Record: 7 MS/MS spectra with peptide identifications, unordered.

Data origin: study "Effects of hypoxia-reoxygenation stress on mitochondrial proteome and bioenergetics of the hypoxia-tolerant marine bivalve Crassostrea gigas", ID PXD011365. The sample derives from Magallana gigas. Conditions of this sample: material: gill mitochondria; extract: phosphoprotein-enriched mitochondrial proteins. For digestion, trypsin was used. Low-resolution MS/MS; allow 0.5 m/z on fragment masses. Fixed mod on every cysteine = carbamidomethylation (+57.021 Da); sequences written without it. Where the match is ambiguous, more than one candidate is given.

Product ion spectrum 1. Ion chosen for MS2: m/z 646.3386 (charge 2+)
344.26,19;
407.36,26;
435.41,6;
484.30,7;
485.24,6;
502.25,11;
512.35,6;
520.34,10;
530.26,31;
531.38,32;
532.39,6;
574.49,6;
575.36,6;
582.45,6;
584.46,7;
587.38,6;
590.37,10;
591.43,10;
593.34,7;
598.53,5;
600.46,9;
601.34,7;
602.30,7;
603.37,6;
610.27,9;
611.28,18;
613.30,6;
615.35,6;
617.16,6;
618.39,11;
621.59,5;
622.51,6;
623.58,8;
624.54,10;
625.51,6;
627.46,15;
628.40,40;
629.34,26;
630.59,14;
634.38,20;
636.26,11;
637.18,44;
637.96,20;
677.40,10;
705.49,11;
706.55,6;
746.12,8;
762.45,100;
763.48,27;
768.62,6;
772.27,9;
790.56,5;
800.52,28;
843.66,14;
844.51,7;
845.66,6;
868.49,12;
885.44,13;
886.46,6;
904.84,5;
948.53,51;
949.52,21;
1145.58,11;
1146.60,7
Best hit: DDLWGNAIFLK - 99%
Assigned peaks: {"407.36": "y3+", "520.34": "y4+", "591.43": "y5+", "705.49": "y6+", "762.45": "y7+", "948.53": "y8+", "531.38": "y9++", "344.26": "b3+", "530.26": "b4+", "587.38": "b5+", "772.27": "b7+", "885.44": "b8+", "1145.58": "b10+", "512.35": "b4-H2O+", "868.49": "b8-NH3+", "502.25": "a4+", "637.18": "prec-H2O++", "706.55": "y6+ isotope", "763.48": "y7+ isotope", "886.46": "b8+ isotope", "949.52": "y8+ isotope", "1146.60": "b10+ isotope"}

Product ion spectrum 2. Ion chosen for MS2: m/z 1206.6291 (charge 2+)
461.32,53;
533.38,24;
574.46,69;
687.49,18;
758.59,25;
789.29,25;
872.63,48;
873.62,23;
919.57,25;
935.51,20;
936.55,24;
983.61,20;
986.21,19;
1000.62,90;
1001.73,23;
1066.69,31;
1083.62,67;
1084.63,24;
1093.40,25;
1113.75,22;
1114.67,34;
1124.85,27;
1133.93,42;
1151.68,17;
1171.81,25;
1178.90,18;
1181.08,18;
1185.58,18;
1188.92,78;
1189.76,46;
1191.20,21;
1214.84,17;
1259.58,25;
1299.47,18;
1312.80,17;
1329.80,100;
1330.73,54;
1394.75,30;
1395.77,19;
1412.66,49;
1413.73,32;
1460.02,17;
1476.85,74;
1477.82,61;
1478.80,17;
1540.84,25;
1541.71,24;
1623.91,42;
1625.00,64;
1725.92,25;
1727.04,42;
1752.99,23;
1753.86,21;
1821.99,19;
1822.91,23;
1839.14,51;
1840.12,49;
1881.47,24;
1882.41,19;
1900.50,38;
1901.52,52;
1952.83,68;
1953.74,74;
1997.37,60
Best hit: DINGIFEFFDTLQNALLTNVK - 99%
Assigned peaks: {"461.32": "y4+", "574.46": "y5+", "687.49": "y6+", "758.59": "y7+", "872.63": "y8+", "1000.62": "y9+", "1113.75": "y10+", "1214.84": "y11+", "1329.80": "y12+", "1476.85": "y13+", "1623.91": "y14+", "1752.99": "y15+", "789.29": "b7+", "936.55": "b8+", "1083.62": "b9+", "1412.66": "b12+", "1540.84": "b13+", "1725.92": "b15+", "983.61": "y9-NH3+", "1312.80": "y12-NH3+", "919.57": "b8-NH3+", "1394.75": "b12-H2O+", "1821.99": "b16-NH3+", "873.62": "y8+ isotope", "1001.73": "y9+ isotope", "1084.63": "b9+ isotope", "1330.73": "y12+ isotope", "1395.77": "b12-H2O+ isotope", "1413.73": "b12+ isotope", "1477.82": "y13+ isotope", "1541.71": "b13+ isotope", "1753.86": "y15+ isotope", "1822.91": "b16-NH3+ isotope"}

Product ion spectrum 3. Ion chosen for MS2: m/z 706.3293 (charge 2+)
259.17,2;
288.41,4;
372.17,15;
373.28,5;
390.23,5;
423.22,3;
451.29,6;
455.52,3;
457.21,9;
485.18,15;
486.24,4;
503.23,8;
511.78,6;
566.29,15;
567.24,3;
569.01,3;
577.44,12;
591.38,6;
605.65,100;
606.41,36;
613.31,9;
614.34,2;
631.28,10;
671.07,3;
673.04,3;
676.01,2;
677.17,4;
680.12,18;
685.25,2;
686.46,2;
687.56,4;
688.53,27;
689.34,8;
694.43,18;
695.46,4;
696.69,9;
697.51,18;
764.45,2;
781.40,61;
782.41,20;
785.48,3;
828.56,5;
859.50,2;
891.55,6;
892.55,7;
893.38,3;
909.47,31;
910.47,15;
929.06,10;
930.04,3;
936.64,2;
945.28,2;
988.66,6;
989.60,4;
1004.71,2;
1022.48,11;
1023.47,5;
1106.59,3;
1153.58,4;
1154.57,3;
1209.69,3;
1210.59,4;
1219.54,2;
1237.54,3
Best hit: EEMLQSQDYLR - 99%
Assigned peaks: {"451.29": "y3+", "566.29": "y4+", "694.43": "y5+", "781.40": "y6+", "909.47": "y7+", "1022.48": "y8+", "511.78": "y8++", "1153.58": "y9+", "577.44": "y9++", "259.17": "b2+", "390.23": "b3+", "503.23": "b4+", "631.28": "b5+", "1237.54": "b10+", "764.45": "y6-NH3+", "372.17": "b3-H2O+", "485.18": "b4-H2O+", "613.31": "b5-H2O+", "1106.59": "b9-H2O+", "1219.54": "b10-H2O+", "697.51": "prec-H2O++", "373.28": "b3-H2O+ isotope", "567.24": "y4+ isotope", "695.46": "y5+ isotope", "782.41": "y6+ isotope", "910.47": "y7+ isotope", "1023.47": "y8+ isotope", "1154.57": "y9+ isotope"}

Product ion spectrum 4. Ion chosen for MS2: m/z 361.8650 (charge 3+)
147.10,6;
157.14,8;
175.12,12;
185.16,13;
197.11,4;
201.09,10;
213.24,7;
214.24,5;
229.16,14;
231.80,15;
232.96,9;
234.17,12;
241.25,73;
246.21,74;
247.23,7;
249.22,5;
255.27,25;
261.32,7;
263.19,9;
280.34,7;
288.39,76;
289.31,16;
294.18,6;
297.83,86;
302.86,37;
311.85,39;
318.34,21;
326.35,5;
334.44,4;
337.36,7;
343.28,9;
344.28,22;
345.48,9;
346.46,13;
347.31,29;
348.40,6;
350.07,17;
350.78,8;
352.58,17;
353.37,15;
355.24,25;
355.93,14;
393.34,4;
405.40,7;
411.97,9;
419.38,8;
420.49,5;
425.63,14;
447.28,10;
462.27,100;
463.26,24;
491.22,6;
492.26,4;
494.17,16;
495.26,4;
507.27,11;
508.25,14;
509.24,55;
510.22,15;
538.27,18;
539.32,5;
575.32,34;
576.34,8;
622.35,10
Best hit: SNHGILDLSK - 99%
Assigned peaks: {"147.10": "y1+", "234.17": "y2+", "347.31": "y3+", "462.27": "y4+", "231.80": "y4++", "575.32": "y5+", "288.39": "y5++", "509.24": "b5+", "255.27": "b5++", "622.35": "b6+", "311.85": "b6++", "425.63": "b8++", "246.21": "b5-H2O++", "302.86": "b6-H2O++", "355.93": "prec-H2O+++", "463.26": "y4+ isotope", "510.22": "b5+ isotope", "576.34": "y5+ isotope"}

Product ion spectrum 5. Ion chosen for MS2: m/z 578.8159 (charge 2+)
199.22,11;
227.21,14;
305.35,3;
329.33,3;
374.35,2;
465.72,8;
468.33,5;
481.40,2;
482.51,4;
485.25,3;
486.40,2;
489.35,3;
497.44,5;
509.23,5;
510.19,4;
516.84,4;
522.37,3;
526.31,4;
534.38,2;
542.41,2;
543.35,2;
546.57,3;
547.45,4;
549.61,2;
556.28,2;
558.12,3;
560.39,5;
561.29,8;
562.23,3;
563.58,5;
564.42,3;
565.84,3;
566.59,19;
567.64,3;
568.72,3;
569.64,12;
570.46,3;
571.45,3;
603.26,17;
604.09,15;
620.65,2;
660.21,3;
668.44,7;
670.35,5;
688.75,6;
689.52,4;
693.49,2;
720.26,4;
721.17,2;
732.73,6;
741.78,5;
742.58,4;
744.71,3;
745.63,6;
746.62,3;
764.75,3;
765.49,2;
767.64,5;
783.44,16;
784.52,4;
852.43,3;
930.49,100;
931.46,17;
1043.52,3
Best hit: LLFDSLYSAK - 99%
Assigned peaks: {"305.35": "y3+", "468.33": "y4+", "668.44": "y6+", "783.44": "y7+", "930.49": "y8+", "465.72": "y8++", "1043.52": "y9+", "522.37": "y9++", "227.21": "b2+", "374.35": "b3+", "489.35": "b4+", "852.43": "b7+", "765.49": "y7-H2O+", "199.22": "a2+", "569.64": "prec-H2O++", "784.52": "y7+ isotope", "931.46": "y8+ isotope"}

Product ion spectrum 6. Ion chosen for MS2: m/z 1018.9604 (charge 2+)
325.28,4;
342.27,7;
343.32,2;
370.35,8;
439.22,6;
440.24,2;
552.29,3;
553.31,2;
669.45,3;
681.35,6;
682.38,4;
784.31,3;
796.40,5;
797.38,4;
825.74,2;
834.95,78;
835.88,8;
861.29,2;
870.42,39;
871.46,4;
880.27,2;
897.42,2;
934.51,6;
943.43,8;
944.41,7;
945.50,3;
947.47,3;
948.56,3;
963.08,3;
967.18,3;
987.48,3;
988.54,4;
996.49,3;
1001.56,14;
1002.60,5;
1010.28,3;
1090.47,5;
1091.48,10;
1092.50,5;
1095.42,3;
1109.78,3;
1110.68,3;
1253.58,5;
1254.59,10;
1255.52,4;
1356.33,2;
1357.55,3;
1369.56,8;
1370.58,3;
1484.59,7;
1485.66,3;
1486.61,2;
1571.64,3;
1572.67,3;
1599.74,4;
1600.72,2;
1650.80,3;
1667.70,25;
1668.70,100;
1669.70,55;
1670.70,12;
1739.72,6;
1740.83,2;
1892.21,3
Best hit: LGGAAPSDDYFFDEIYEK - 90%
Assigned peaks: {"552.29": "y4+", "681.35": "y5+", "796.40": "y6+", "943.43": "y7+", "1090.47": "y8+", "1253.58": "y9+", "1667.70": "y13+", "370.35": "b5+", "669.45": "b8+", "784.31": "b9+", "947.47": "b10+", "1485.66": "b14+", "342.27": "a5+", "1486.61": "b14+ isotope"}

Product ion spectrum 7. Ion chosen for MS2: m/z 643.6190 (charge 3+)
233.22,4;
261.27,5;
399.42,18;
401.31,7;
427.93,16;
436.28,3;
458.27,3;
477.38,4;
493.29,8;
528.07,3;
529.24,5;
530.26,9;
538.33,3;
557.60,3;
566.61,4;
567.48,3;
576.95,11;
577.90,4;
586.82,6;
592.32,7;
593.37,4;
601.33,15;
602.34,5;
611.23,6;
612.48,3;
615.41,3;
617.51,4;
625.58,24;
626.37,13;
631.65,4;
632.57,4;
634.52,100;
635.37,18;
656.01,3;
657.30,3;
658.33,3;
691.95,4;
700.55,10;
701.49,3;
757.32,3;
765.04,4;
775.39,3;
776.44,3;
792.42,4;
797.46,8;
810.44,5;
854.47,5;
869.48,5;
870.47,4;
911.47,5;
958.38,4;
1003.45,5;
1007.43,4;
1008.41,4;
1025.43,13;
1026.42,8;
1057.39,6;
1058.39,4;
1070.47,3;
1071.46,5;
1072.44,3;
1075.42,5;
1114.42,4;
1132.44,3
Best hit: EDCEFHSAVGPVAEPER - 90%
Assigned peaks: {"401.31": "y3+", "530.26": "y4+", "601.33": "y5+", "797.46": "y7+", "399.42": "y7++", "854.47": "y8+", "427.93": "y8++", "477.38": "y9++", "1075.42": "b9+", "538.33": "b9++", "1132.44": "b10+", "615.41": "b11++", "700.55": "b13++", "765.04": "b14++", "958.38": "b8-H2O+", "1114.42": "b10-H2O+", "602.34": "y5+ isotope"}